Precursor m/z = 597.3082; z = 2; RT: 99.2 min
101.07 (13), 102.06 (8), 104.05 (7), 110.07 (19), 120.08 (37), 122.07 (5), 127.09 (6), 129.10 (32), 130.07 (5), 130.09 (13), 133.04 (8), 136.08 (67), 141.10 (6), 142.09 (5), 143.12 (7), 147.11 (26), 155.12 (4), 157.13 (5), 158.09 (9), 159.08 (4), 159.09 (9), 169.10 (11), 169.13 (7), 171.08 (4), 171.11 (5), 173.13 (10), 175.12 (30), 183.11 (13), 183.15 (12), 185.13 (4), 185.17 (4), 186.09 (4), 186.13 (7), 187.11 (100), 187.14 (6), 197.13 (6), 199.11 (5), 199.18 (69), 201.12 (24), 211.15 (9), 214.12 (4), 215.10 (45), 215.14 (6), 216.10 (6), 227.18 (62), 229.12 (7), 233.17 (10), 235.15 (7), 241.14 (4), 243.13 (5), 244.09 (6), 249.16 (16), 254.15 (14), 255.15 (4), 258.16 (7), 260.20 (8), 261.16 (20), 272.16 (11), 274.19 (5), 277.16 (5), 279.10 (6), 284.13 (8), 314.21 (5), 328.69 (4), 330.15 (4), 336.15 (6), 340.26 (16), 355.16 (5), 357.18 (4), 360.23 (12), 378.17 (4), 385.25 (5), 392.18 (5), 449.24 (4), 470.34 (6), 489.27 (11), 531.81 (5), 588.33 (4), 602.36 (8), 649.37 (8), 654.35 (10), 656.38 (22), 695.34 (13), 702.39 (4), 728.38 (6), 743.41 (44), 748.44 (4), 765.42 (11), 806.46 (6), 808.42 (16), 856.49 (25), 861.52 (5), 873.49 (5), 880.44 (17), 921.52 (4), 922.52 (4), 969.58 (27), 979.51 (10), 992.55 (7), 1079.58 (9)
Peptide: DVVDYIENVK
Confidence: near certain, 99%
Lower-ranked matches: -
Chemical formula: C53H84N12O19 | Calculated monoisotopic mass: 1192.5976 Da | Mass error: +3.6 ppm | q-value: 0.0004 | Protein match: Peptidyl-prolyl cis-trans isomerase (CYP5, A0A1D8PKL0) | Protein positions: 172-181
Peak assignments: 102.06 [immonium E] | 129.10 [y1-H2O] | 130.09 [y1-NH3] | 136.08 [immonium Y] | 147.11 [y1] | 187.11 [a2] | 215.10 [b2] | 357.18 [IEN internal] | 360.23 [y3] | 378.17 [VDY internal] | 392.18 [DYI internal] | 489.27 [y4] | 602.36 [y5] | 765.42 [y6] | 880.44 [y7] | 979.51 [y8]

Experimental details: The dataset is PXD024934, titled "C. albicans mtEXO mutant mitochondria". The analysed material came from Candida albicans. Sample conditions: material: isolated mitochondria; extract: FASP trypsin digest. Digestion was done with trypsin. The instrument was LTQ Orbitrap Elite, and the fragmentation method was HCD.